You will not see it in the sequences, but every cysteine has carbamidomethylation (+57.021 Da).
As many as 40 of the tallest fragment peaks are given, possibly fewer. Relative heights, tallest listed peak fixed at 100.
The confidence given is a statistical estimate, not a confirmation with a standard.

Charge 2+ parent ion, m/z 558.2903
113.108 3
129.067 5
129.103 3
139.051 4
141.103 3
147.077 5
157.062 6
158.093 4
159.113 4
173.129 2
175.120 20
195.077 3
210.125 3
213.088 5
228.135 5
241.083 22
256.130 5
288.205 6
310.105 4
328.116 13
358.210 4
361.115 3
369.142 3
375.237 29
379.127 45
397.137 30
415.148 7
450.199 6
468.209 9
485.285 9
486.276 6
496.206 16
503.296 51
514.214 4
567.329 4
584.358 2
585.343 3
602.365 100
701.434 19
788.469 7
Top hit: [-17.0265]-QESSVVQSLR
Chance of being right: 99%
Theoretical neutral mass: 1114.5619 Da; Precursor mass error: +3.8 ppm; Intensity explained: 74%; From protein: Synaptotagmin-16 (SYT16, Q17RD7); Taxon: Homo sapiens
Peaks accounted for: 602.365 (y5) | 503.296 (y4) | 397.137 (b4-H2O) | 375.237 (y3) | 241.083 (b2) | 175.120 (y1) | 701.434 (y6) | 496.206 (b5-H2O) | 328.116 (b3) | 485.285 (y4-H2O) | 788.469 (y7) | 415.148 (b4) | 288.205 (y2) | 213.088 (a2) | 228.135 (int. VQ) | 158.093 (y1-NH3) | 514.214 (b5) | 358.210 (y3-NH3) | 310.105 (b3-H2O) | 585.343 (y5-NH3) | 584.358 (y5-H2O)

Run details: The sample originates from Homo sapiens. Which fragmentation method? HCD.